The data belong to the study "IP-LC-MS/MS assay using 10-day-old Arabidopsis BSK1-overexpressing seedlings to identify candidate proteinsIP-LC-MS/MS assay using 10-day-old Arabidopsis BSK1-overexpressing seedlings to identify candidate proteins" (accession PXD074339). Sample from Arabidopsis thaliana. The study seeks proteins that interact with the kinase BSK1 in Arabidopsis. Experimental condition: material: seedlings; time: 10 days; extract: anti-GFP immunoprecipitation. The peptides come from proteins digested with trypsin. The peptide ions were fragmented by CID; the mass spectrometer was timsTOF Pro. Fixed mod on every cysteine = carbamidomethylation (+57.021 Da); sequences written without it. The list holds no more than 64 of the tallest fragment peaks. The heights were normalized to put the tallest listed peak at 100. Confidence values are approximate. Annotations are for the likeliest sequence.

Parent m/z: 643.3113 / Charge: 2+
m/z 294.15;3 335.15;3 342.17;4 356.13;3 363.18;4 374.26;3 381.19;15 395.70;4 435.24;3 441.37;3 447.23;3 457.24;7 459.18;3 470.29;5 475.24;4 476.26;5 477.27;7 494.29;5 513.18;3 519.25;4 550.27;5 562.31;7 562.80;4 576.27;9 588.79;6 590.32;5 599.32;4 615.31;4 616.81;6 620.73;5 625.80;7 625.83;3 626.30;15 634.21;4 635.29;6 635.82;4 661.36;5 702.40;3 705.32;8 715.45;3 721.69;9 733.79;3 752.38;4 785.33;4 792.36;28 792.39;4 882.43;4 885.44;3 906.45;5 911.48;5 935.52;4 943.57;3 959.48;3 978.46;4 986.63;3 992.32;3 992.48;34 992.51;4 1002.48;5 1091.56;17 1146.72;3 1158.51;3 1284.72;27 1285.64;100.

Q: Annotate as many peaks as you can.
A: [(294.15, "b3"), (363.18, "b4-H2O"), (381.19, "b4"), (447.23, "y4"), (476.26, "b5-H2O"), (576.27, "y5"), (705.32, "y6"), (792.36, "y7"), (992.48, "y9"), (1091.56, "y10")]

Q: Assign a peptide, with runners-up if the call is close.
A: GHVSLSEEQGSR
Estimated confidence: 0.99